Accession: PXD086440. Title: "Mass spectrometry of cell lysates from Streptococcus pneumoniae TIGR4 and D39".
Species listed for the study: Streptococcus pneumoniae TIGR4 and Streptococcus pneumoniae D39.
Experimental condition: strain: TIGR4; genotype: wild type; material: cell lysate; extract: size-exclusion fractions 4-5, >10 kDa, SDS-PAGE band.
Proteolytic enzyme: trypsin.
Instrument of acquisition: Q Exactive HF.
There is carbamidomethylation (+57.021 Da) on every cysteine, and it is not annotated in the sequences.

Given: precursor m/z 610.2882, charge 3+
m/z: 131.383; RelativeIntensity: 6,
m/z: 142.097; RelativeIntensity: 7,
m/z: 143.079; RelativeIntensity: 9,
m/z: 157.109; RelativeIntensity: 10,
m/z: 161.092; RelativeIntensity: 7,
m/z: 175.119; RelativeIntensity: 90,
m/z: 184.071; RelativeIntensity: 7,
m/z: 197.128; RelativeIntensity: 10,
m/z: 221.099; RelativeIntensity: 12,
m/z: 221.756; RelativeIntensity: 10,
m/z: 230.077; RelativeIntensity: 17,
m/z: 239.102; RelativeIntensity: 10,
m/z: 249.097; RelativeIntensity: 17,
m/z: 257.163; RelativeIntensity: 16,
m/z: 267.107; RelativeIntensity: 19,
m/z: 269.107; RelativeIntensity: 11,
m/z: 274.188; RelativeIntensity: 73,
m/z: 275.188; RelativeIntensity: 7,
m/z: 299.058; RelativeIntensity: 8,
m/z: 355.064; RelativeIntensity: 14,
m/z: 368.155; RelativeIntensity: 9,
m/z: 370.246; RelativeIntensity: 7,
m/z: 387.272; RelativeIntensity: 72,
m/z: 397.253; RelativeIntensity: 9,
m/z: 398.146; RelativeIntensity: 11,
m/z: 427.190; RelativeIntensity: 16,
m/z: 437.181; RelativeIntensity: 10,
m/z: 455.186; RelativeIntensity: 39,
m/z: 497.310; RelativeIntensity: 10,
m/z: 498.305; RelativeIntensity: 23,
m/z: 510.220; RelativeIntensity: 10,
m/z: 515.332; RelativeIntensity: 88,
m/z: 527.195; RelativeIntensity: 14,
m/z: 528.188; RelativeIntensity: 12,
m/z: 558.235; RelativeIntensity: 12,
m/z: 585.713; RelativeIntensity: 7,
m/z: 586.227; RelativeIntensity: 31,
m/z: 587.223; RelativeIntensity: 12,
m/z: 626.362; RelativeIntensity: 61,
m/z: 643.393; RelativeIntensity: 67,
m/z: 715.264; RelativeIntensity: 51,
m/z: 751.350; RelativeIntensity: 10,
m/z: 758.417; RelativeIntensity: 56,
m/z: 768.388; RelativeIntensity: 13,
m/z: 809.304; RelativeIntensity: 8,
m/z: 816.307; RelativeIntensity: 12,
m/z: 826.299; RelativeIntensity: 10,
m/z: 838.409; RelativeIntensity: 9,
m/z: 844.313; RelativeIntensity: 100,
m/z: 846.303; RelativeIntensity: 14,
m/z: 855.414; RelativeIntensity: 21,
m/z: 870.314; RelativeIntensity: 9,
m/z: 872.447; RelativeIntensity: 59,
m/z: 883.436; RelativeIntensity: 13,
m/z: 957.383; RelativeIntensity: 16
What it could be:
* STEHMEELNDQQIVR, 99%
Modifications: none
Theoretical neutral mass: 1827.8421 Da
Explained intensity: 77%
Backbone bonds with an ion: 11 of 14
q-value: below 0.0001
Neutral mass: 1827.843 Da
Residues the ladder does not order: S1-H4
Fragment annotation: 175.119 = y1 | 274.188 = y2 | 387.272 = y3 | 515.332 = y4 | 643.393 = y5 | 758.417 = y6 | 872.447 = y7 | 455.186 = b4 | 586.227 = b5 | 715.264 = b6 | 844.313 = b7 | 957.383 = b8 | 157.109 = y1-H2O | 257.163 = y2-NH3 | 370.246 = y3-NH3 | 498.305 = y4-NH3 | 626.362 = y5-NH3 | 437.181 = b4-H2O | 826.299 = b7-H2O | 161.092 = a2 | 558.235 = a5 | 230.077 = int. ND | 249.097 = int. EH-H2O | 267.107 = int. EH | 269.107 = int. HM | 368.155 = int. TEH | 527.195 = int. EHME